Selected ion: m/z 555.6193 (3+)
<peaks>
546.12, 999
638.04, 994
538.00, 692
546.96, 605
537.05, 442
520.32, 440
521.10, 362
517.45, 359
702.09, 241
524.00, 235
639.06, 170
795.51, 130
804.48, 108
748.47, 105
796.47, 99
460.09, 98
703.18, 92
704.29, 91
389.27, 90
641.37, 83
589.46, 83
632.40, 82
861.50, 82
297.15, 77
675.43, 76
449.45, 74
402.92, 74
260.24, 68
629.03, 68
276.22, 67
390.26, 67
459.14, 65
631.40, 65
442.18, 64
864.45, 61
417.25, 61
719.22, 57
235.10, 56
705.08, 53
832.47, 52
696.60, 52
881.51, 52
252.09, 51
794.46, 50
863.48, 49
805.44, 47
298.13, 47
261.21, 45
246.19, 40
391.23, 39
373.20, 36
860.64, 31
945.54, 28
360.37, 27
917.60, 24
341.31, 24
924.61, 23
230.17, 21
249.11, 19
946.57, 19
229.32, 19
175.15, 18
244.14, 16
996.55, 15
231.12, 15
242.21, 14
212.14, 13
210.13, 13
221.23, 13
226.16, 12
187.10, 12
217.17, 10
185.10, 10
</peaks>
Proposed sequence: DFKPPYIYSH[Carbamidomethyl]VNK
Assignment confidence: fair, 65%
Precursor neutral mass: 1663.836 Da
What each peak is:
| m/z | ion |
|---|---|
| 235.10 | a(2) |
| 360.37 | y(3) |
| 373.20 | b(3)-18 |
| 402.92 | y(6)^2+ |
| 517.45 | y(12)^3+ |
| 589.46 | y(9)^2+ |
| 638.04 | y(10)^2+ |
| 641.37 | y(5) |
| 702.09 | y(11)^2+ |
| 748.47 | b(6) |
| 804.48 | y(6) |
| 805.44 | y(6) isotope |
| 861.50 | b(7) |
| 917.60 | y(7) |

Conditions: Origin (species): Saccharomyces cerevisiae. The protein sample was treated with trypsin for digestion. The data come from Orbitrap Fusion. The fragment scans are low resolution (about ±0.5 m/z).